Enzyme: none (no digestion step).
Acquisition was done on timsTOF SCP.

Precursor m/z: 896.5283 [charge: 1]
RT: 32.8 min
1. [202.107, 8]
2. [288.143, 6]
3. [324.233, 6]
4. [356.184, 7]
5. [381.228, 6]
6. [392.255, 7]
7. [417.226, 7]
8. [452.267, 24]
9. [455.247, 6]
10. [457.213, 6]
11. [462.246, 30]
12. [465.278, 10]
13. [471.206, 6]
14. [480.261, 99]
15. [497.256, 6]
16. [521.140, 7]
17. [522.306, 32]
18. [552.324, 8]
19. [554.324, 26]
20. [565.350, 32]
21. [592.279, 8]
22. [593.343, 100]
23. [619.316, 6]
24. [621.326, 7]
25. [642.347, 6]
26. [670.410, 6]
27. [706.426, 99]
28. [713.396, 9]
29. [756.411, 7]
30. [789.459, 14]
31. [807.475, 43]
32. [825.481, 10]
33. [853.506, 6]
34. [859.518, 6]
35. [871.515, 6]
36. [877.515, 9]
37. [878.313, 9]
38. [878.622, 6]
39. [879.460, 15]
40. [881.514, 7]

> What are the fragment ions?
y5 = 554.324 | y8 = 825.481 | b5 = 480.261 | b6 = 593.343 | b7 = 706.426 | b8 = 807.475 | b5-H2O = 462.246 | b8-H2O = 789.459 | a5 = 452.267 | a6 = 565.350 | internal HILT = 465.278

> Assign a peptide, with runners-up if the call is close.
ALASHILTA [99%]

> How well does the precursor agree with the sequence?
The mass error is +9.3 ppm, as the calculated m/z is 896.5200.

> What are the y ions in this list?
y5 and y8.

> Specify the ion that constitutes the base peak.
m/z 593.343 is identified as b6, representing the first 6 residues (ALASHI), charge 1+.